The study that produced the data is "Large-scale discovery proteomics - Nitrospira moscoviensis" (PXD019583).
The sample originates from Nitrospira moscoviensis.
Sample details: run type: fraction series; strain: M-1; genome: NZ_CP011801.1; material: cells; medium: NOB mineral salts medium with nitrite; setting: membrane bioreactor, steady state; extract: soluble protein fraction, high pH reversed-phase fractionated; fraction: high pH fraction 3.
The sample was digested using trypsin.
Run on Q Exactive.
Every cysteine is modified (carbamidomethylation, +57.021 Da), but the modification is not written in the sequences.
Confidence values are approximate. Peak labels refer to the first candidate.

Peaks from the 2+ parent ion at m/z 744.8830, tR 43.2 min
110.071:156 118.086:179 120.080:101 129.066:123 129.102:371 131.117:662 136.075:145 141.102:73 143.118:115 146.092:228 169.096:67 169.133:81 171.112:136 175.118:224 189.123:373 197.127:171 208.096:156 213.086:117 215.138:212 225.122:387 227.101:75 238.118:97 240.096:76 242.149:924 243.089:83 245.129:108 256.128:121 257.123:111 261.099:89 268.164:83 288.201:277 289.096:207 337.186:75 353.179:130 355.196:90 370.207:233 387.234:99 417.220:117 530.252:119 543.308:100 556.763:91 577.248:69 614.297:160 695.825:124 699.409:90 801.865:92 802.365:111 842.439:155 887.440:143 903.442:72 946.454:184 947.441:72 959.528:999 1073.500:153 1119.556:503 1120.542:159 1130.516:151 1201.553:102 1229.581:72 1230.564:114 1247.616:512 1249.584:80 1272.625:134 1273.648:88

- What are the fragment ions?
  118.086 y1+ +V
189.123 y2+ +A
543.308 y6+
699.409 y7+ +R
959.528 y9+ +PY
1119.556 y10+ +C
1247.616 y11+ +Q
242.149 b2+ +LQ
370.207 b3+ +Q
946.454 b7+
171.112 y2-H2O+
225.122 b2-NH3+
353.179 b3-NH3+
141.102 PA-CO internal
169.096 PA internal
238.118 PAS-H2O internal
256.128 PAS internal
257.123 QQ internal
261.099 QC-CO internal
289.096 QC internal
355.196 PASV internal
417.220 PYR internal
577.248 CPYR internal
136.075 imm(Y)

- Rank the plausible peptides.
    LQQCPYRPASVAV	99%

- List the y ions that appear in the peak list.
  y1, y2, y6, y7, y9, y10 and y11.

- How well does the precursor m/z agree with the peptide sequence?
  With a calculated m/z of 744.8850, the error comes to -2.7 ppm.

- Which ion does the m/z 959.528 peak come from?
  m/z 959.528 represents y9+, namely the last 9 residues (PYRPASVAV), charge 1+.

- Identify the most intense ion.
  mz=959.528; ion=y9+; description=the last 9 residues (PYRPASVAV), charge 1+